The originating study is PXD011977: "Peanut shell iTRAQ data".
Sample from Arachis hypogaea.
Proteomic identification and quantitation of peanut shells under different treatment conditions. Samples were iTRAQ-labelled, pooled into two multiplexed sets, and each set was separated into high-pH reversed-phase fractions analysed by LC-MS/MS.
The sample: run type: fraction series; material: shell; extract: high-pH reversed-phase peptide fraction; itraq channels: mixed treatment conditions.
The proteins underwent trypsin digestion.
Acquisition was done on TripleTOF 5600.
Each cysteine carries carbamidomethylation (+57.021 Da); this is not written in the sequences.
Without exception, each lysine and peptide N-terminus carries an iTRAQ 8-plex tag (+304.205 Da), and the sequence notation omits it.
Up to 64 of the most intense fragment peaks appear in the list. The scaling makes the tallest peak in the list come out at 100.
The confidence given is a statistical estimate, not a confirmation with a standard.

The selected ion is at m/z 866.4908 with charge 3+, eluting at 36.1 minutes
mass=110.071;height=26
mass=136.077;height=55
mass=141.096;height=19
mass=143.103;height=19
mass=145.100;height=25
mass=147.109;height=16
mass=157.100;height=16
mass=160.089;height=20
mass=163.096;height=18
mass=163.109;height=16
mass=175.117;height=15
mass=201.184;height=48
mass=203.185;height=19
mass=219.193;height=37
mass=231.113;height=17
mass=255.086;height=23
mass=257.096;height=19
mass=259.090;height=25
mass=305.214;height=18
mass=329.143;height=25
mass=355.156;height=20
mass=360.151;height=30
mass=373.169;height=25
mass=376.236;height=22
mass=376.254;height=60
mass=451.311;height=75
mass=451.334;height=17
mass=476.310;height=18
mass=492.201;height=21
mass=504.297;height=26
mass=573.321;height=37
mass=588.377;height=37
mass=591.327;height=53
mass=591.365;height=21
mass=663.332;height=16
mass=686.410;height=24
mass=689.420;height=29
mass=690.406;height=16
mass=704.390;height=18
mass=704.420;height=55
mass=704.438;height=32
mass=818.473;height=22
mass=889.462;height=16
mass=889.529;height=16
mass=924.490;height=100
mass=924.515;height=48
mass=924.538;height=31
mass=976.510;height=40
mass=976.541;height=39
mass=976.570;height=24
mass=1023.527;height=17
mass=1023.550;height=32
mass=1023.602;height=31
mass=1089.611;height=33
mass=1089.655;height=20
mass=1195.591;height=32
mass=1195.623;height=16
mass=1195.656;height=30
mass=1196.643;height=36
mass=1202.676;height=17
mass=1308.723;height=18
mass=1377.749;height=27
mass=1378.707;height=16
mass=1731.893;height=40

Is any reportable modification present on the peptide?
No, none.

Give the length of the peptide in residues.
Residue count: 20.

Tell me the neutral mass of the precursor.
It comes to 2596.451 Da, via (m/z − 1.00728) × 3.

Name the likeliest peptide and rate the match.
AGASLYGVGDLSLLSAETHK
Confidence: high

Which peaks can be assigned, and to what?
110.071: imm. H
136.077: imm. Y
305.214: cleaved tag
329.143: int(GVGD)
373.169: int(GDLS)
376.254: b1
451.311: y1
476.310: a3
573.321: b4-H2O
588.377: y2
686.410: b5-H2O
689.420: y3
704.420: b5
818.473: y4
924.515: b7
976.541: y6
1089.611: y7
1195.623: b10
1308.723: b11
1377.749: b12-H2O

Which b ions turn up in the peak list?
b1, b5, b7, b10 and b11.

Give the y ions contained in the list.
y1, y2, y3, y4, y6 and y7.

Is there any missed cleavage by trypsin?
Count: 0.